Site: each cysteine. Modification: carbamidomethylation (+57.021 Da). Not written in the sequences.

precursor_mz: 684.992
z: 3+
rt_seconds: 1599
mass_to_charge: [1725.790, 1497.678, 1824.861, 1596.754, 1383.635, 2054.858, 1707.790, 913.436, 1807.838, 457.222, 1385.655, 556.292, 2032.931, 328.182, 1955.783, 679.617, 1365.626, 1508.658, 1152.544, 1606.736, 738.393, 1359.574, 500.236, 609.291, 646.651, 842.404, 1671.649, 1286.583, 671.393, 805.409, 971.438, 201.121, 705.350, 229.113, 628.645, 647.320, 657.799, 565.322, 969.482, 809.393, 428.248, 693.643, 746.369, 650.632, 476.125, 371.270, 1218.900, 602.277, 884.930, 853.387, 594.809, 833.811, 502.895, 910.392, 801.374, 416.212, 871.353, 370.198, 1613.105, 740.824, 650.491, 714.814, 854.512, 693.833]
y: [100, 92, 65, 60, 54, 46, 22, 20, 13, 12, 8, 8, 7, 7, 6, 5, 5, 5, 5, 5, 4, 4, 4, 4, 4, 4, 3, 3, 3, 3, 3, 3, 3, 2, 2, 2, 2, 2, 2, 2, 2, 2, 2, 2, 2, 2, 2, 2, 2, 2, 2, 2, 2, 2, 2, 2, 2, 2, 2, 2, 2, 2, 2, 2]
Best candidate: DLVEVNPSLDEHGASDTVR - 0.99
Elemental formula: C85H137N25O34
Monoisotopic mass: 2051.9760 Da
Matched intensity: 72%
Backbone bonds with an ion: 10 of 18
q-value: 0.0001
Organism: Periconia digitata
Precursor neutral mass: 2051.954 Da
Residues the ladder does not order: S8-D10, G13-R19
Marked peaks:
m/z 201.121: a2
m/z 229.113: b2
m/z 328.182: b3
m/z 457.222: b4
m/z 556.292: b5
m/z 646.651: y18+++
m/z 705.350: y7
m/z 740.824: y14-NH3++
m/z 842.404: y8
m/z 969.482: y18++
m/z 971.438: y9
m/z 1286.583: y12
m/z 1365.626: y13-H2O
m/z 1383.635: y13
m/z 1497.678: y14
m/z 1596.754: y15
m/z 1707.790: y16-H2O
m/z 1725.790: y16
m/z 1807.838: y17-NH3
m/z 1824.861: y17

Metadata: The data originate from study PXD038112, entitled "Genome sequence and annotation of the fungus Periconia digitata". The sample was sourced from Periconia digitata. Sample conditions: strain: Y3 (CNCM I-4278); material: mycelium. Proteolysis: trypsin. Source instrument: timsTOF Pro.